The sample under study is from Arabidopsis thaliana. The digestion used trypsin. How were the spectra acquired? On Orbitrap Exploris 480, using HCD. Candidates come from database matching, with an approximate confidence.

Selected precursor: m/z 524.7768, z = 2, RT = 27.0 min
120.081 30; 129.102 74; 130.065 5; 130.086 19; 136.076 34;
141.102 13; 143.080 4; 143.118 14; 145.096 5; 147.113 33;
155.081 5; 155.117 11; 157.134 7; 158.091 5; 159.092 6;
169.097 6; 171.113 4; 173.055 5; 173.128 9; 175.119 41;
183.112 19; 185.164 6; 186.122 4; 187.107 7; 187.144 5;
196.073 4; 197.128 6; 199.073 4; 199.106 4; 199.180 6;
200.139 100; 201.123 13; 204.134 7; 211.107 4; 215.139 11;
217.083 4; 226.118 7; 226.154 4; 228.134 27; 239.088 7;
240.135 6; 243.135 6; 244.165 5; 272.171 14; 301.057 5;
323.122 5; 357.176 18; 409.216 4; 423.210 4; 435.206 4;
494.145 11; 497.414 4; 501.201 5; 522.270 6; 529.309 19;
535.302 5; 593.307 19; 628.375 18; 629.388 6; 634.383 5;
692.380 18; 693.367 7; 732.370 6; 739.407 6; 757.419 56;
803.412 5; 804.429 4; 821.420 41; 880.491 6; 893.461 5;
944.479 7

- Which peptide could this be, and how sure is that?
  NIEVAVM(ox)TR (prob. 0.99)

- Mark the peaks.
  158.091 = y1-NH3, 175.119 = y1, 200.139 = a2, 211.107 = b2-NH3, 228.134 = b2, 357.176 = b3, 522.270 = y4, 529.309 = y5-CH4SO, 593.307 = y5, 628.375 = y6-CH4SO, 692.380 = y6, 757.419 = y7-CH4SO, 803.412 = y7-H2O, 821.420 = y7

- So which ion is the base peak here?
  The ion a2 accounts for m/z 200.139: the first 2 residues (NI), charge 1+, minus CO.

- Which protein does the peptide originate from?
  Proteasome subunit alpha type-7-B (PAD2, O24616), residues 204 to 212 (other genes whose proteins hold it: 4).